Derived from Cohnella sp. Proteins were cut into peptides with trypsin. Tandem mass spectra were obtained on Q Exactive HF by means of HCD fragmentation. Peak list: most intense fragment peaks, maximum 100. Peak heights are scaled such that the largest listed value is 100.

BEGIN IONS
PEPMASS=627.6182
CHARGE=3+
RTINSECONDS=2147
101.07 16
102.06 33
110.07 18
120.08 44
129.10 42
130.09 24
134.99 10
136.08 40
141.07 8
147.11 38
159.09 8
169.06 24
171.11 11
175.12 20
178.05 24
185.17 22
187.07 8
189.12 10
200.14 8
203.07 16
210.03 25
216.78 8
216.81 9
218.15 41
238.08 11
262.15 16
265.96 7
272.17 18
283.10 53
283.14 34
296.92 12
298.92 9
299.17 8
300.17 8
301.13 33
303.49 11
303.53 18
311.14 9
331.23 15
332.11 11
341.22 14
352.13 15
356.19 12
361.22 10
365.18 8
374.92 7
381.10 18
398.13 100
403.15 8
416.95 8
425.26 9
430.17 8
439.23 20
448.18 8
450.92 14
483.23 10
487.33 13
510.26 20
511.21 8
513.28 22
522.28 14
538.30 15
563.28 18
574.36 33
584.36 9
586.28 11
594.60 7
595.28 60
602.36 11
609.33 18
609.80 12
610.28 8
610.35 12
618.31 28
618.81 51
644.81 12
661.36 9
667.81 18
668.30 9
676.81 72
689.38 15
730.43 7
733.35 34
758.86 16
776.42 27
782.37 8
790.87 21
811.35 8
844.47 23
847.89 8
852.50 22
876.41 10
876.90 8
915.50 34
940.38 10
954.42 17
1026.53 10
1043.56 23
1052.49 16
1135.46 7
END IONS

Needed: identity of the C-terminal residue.
Lysine, K.

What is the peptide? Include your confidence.
1) EGNDLYHEM(ox)SDSGVIAK (0.99)

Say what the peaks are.
a1 (102.06), immonium H (110.07), y1-H2O (129.10), y1-NH3 (130.09), immonium Y (136.08), y1 (147.11), b2-H2O (169.06), b2 (187.07), y2-H2O (200.14), internal-SD (203.07), y2 (218.15), b3-H2O (283.10), internal-YH (301.13), y3 (331.23), internal-GVIA (341.22), b4-H2O (398.13), internal-YHE (430.17), y5 (487.33), b5-H2O (511.21), y11-CH4SO++ (563.28), y6 (574.36), y11-H2O++ (586.28), y11++ (595.28), y12-CH4SO++ (644.81), y12-H2O++ (667.81), y12-NH3++ (668.30), y12++ (676.81), y7 (689.38), y13++ (733.35), y8 (776.42), y14++ (790.87), b7-H2O (811.35), y15++ (847.89), b8-H2O (940.38), y10 (1052.49)

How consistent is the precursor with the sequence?
Against the calculated m/z of 627.6159, the error is +3.7 ppm.

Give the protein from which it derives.
ATP synthase subunit beta (atpD, A0ABT6TWT1, Cohnella hashimotonis), residues 189 to 205.

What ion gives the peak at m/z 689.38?
What appears at m/z 689.38 is y7, namely the last 7 residues (DSGVIAK), charge 1+.